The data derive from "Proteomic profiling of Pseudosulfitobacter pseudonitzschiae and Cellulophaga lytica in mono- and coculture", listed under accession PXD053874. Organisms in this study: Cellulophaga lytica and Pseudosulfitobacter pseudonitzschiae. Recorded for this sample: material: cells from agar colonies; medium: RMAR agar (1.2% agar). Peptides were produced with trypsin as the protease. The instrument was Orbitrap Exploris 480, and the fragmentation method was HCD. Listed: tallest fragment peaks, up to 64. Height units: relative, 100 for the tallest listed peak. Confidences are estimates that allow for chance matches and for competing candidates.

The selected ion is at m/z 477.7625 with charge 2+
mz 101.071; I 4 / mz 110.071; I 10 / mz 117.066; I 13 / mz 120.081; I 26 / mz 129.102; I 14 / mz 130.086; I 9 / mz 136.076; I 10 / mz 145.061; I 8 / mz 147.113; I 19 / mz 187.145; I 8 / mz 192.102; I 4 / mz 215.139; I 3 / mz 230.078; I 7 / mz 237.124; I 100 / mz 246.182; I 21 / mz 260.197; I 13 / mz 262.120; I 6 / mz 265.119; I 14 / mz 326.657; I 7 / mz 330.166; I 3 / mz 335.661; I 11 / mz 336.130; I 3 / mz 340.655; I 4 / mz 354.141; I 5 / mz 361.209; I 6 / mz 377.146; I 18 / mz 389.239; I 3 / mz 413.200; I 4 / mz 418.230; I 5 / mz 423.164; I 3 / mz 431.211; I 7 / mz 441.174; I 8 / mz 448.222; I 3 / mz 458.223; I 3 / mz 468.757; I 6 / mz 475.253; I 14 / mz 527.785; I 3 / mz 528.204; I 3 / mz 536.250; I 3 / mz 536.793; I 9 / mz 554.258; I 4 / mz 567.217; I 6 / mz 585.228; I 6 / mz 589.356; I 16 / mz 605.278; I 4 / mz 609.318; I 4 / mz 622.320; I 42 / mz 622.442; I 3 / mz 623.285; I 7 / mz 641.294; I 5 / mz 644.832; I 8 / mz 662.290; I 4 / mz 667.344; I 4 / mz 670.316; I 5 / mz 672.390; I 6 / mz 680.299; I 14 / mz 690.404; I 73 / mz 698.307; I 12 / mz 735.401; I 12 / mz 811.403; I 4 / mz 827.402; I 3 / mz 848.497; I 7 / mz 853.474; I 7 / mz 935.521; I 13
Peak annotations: {"y1": 147.113, "y2": 260.197, "y3": 389.239, "y5": 589.356, "y6": 690.404, "y7": 853.474, "b2": 265.119, "y1-18": 129.102, "y1-17": 130.086, "y6-18": 672.390, "y7-18^2": 418.230, "a2": 237.124, "parent-18^2": 468.757, "int(TL-28)": 187.145, "int(TL)": 215.139, "int(LSE)": 330.166, "int(TLSE)": 431.211, "immonium Y": 136.076}
Best candidate: TYTLSELK (99%)
Formula: C43H71N9O15 | Precursor error: +3.6 ppm | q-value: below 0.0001 | Order taken from the database: L4-S5
Apparently also in the isolation window: GSDTHSLIFNDVK (3+, m/z 478.24): b2 145.061, y2 246.182, y3 361.209, y4 475.253, b6 585.228, y5 622.320, b7 698.307, y6 735.401, y8 935.521